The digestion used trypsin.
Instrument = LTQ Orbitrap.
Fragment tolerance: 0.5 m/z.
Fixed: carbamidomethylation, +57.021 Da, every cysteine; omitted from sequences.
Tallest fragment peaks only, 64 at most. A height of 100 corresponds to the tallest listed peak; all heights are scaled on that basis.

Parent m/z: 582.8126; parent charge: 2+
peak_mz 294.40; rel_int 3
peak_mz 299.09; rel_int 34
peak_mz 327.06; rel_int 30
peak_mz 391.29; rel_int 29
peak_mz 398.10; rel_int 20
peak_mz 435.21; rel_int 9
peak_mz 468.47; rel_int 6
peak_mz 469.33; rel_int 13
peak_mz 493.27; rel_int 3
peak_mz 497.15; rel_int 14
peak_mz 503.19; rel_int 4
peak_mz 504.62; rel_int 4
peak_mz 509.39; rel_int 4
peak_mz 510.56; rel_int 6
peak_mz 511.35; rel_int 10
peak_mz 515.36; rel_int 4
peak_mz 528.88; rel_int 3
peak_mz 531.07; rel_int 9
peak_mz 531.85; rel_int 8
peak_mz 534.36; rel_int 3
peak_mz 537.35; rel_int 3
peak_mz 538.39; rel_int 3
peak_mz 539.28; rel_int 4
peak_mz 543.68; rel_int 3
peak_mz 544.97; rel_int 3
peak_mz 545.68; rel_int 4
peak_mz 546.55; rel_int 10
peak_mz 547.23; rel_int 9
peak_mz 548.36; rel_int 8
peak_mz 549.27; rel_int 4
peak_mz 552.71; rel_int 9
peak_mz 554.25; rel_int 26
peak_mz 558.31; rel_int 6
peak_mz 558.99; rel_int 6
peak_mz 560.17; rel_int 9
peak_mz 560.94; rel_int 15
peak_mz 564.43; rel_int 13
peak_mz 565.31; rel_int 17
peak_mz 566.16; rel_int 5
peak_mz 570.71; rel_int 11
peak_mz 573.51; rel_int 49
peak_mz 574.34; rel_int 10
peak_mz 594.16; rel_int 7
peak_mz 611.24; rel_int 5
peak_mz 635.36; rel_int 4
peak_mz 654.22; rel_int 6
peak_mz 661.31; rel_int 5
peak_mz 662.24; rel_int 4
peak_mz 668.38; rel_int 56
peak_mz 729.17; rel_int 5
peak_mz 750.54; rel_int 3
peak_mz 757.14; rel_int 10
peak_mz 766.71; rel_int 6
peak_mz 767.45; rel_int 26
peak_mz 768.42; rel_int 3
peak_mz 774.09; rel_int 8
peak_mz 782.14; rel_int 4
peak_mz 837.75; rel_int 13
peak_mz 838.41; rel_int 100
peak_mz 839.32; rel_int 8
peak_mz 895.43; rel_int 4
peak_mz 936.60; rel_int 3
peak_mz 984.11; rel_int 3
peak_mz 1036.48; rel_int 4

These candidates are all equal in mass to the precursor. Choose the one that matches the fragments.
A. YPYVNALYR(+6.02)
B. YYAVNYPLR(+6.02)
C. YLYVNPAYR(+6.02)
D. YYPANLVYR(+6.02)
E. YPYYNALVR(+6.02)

Choice B (YYAVNYPLR(+6.02)). b and y ions that find a matching peak: 1 for A, 12 for B, 3 for C, 3 for D and 1 for E.

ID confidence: high, 99%
Peak identities: 299.09 -> a2 | 327.06 -> b2 | 391.29 -> y3 | 398.10 -> b3 | 497.15 -> b4 | 554.25 -> y4 | 573.51 -> p-H2O^2 | 594.16 -> b5-NH3 | 611.24 -> b5 | 668.38 -> y5 | 767.45 -> y6 | 768.42 -> y6 isotope | 838.41 -> y7 | 839.32 -> y7 isotope